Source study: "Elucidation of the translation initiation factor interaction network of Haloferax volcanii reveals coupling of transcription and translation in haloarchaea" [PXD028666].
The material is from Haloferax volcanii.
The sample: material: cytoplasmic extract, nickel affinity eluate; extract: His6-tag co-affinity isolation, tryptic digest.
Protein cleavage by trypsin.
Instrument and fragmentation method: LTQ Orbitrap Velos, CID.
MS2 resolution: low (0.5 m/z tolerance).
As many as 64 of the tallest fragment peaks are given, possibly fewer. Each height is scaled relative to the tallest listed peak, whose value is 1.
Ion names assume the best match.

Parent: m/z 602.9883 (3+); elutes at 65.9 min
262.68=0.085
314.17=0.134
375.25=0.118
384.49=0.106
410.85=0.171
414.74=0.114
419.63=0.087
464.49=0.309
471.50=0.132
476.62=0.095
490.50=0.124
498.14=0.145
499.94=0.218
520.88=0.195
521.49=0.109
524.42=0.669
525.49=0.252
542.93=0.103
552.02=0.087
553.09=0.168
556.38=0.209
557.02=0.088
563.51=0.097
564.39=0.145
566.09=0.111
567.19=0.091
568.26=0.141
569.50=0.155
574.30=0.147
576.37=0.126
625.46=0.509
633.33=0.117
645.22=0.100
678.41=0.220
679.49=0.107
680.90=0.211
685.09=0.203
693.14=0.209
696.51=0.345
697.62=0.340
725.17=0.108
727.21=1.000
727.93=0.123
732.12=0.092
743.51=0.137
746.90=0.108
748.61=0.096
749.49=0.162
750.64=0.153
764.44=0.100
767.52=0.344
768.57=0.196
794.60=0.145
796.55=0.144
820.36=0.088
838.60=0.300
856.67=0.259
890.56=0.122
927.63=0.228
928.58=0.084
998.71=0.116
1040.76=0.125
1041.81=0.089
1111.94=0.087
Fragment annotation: y7^2 at 384.49; y9^2 or b9-H2O^2 at 476.62; b10^2 at 520.88; y4 at 524.42; y4 M+1 at 525.49; b11^2 at 556.38; y5 at 625.46; y6 at 696.51; b7 at 743.51; y7-H2O at 749.49; y7 at 767.52; y7 M+1 at 768.57; y8 at 838.60; b8 at 856.67; b10 at 1040.76; b10 M+1 at 1041.81
Assignment: LSDAREALLAAATPHDR (99%)
Calculated mass: 1805.9384 Da | Precursor mass error: +2.6 ppm | Protein's organism: Haloferax volcanii | Neutral mass: 1805.943 Da